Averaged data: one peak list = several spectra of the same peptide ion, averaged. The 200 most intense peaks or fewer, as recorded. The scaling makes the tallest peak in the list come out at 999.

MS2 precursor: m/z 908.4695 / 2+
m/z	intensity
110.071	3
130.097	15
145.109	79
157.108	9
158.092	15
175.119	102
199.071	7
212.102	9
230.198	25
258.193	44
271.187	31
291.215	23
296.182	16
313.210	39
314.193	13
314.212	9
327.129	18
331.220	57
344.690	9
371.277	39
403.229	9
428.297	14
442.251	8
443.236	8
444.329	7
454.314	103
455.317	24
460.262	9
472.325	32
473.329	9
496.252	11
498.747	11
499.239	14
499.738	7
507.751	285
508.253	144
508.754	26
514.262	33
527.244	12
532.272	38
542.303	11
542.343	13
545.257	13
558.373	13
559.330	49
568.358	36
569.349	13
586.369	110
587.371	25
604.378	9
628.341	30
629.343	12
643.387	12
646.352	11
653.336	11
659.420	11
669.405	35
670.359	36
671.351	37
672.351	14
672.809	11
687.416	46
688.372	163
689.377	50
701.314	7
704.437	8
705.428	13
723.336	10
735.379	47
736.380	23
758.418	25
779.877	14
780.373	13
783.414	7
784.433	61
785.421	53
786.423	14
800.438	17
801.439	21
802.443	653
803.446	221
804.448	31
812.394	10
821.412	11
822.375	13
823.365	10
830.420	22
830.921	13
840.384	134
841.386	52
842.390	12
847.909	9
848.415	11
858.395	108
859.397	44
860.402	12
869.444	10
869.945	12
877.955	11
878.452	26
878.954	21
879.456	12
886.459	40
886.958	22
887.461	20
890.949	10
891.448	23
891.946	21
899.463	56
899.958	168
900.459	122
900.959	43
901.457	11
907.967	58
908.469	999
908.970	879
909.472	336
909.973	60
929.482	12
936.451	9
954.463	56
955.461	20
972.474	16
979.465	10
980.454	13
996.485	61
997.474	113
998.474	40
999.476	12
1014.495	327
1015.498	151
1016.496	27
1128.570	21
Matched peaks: 175.119 [y1 +R]; 331.220 [y2 +R]; 460.262 [y3 +E]; 559.330 [y4 +V]; 688.372 [y5 +E]; 1014.495 [y8 +PND]; 507.751 [y8(2+)]; 672.809 [y11(2+) +NTD]; 723.336 [y12(2+) +T]; 779.877 [y13(2+) +L]; 258.193 [b1 +[+144.1021]-I]; 371.277 [b2 +L]; 472.325 [b3 +T]; 586.369 [b4 +N]; 687.416 [b5 +T]; 802.443 [b6 +D]; 1128.570 [b9 +PND]; 821.412 [b13(2+)]; 157.108 [y1-H2O]; 158.092 [y1-NH3]; 313.210 [y2-H2O]; 314.193 [y2-NH3]; 442.251 [y3-H2O]; 443.236 [y3-NH3]; 542.303 [y4-NH3]; 670.359 [y5-H2O]; 671.351 [y5-NH3]; 997.474 [y8-NH3]; 498.747 [y8-H2O(2+)]; 499.239 [y8-NH3(2+)]; 454.314 [b3-H2O]; 568.358 [b4-H2O]; 669.405 [b5-H2O]; 784.433 [b6-H2O]; 785.421 [b6-NH3]; 230.198 [a1]; 444.329 [a3]; 558.373 [a4]; 659.420 [a5]; 899.958 [p-NH3(2+)]; 908.469 [p(2+)]; 212.102 [int. PN]; 327.129 [int. DPN]; 514.262 [int. EVER]; 145.109 [tag ion]; 314.212 [y2-H2O iso1]; 455.317 [b3-H2O iso1]; 473.329 [b3 iso1]; 499.738 [y8-NH3(2+) iso1]; 508.253 [y8(2+) iso1]; 508.754 [y8(2+) iso2]; 587.371 [b4 iso1]; 672.351 [y5-NH3 iso1]; 689.377 [y5 iso1]; 780.373 [y13(2+) iso1]; 786.423 [b6-NH3 iso1]; 803.446 [b6 iso1]; 804.448 [b6 iso2]; 900.459 [p-NH3(2+) iso1]; 900.959 [p-NH3(2+) iso2]; 901.457 [p-NH3(2+) iso3]; 908.970 [p(2+) iso1]; 909.472 [p(2+) iso2]; 909.973 [p(2+) iso3]; 998.474 [y8-NH3 iso1]; 999.476 [y8-NH3 iso2]; 1015.498 [y8 iso1]; 1016.496 [y8 iso2]
Sequences that fit:
  [+144.1021]-ILTNTDPNDEVERR (0.99)
Formula: C72[13C]3H126N23[15N]O28
Intensity explained: 81%
Bond coverage: 11 of 13

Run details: Organism(s): Plasmodium falciparum. Precursors were fragmented using HCD.